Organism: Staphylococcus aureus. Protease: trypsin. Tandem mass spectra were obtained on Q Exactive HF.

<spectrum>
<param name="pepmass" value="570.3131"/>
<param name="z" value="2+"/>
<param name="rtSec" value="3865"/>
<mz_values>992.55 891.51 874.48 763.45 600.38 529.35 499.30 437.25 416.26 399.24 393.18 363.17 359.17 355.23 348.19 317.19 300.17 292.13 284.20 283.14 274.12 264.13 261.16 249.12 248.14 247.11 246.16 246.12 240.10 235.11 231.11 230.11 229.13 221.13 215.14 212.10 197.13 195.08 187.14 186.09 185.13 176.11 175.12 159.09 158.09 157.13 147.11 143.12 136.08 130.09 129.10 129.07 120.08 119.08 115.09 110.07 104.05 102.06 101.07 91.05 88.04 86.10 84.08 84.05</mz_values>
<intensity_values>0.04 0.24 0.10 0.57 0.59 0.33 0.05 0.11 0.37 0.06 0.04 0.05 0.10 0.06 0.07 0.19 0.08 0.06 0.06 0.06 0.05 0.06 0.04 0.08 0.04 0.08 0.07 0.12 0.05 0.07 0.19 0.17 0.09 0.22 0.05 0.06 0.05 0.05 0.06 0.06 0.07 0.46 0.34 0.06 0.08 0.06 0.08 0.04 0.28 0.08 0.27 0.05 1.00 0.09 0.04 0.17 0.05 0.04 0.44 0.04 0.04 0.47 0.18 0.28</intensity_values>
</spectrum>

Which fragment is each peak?
175.12 -> y1; 246.16 -> y2; 317.19 -> y3; 416.26 -> y4; 529.35 -> y5; 600.38 -> y6; 763.45 -> y7; 891.51 -> y8; 992.55 -> y9; 249.12 -> b2; 158.09 -> y1-NH3; 229.13 -> y2-NH3; 300.17 -> y3-NH3; 399.24 -> y4-NH3; 874.48 -> y8-NH3; 231.11 -> b2-H2O; 359.17 -> b3-H2O; 221.13 -> a2; 157.13 -> int. AI-CO; 185.13 -> int. AI; 212.10 -> int. TQ-H2O; 230.11 -> int. TQ; 235.11 -> int. YA; 264.13 -> int. QY-CO; 284.20 -> int. AIV; 292.13 -> int. QY; 348.19 -> int. YAI; 355.23 -> int. AIVA; 363.17 -> int. QYA; 393.18 -> int. TQY; 84.05 -> immonium Q-NH3; 86.10 -> immonium L/I; 101.07 -> immonium Q; 120.08 -> immonium F; 136.08 -> immonium Y

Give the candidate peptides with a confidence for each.
FTQYAIVAAR
ID confidence: very high

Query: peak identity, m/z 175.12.
m/z 175.12, ion y1, the last residue (R), charge 1+.

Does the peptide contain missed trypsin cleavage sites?
None present.